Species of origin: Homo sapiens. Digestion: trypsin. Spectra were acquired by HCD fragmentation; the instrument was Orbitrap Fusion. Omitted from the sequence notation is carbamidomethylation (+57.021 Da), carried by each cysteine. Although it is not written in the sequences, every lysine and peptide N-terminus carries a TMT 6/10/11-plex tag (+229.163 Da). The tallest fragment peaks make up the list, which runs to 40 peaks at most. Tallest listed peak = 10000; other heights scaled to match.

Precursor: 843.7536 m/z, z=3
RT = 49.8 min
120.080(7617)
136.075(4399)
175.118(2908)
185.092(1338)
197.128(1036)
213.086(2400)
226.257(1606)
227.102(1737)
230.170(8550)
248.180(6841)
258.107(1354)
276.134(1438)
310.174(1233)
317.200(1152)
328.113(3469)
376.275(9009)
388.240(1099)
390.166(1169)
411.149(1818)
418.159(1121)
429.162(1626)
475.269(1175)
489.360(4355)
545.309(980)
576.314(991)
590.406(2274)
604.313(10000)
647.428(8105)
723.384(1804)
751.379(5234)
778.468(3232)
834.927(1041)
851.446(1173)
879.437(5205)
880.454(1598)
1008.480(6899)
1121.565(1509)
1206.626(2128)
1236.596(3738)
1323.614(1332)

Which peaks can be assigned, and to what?
imm(F) (120.080); int(SP) (185.092); int(PD) (213.086); cleaved tag (230.170); int(QE) (258.107); int(FQ) (276.134); b1+ (317.200); int(PDD) (328.113); y1+ (376.275); b2+ (388.240); int(PDDT) (429.162); b3+ (475.269); y2+ (489.360); a4+ (576.314); y3+ (590.406); b4+ (604.313); y4+ (647.428); a5+ (723.384); b5+ (751.379); y5+ (778.468); a6+ (851.446); b6+ (879.437); b7+ (1008.480); b8+ (1121.565); y9+ (1206.626); b9+ (1236.596); b10+ (1323.614)

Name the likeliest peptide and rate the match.
SASEFQELDSPDDTMGTIK (prob. 99%)

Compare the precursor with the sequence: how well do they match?
Compared with the calculated m/z (843.7525), the error amounts to +1.3 ppm.

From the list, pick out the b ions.
b1, b2, b3, b4, b5, b6, b7, b8, b9 and b10.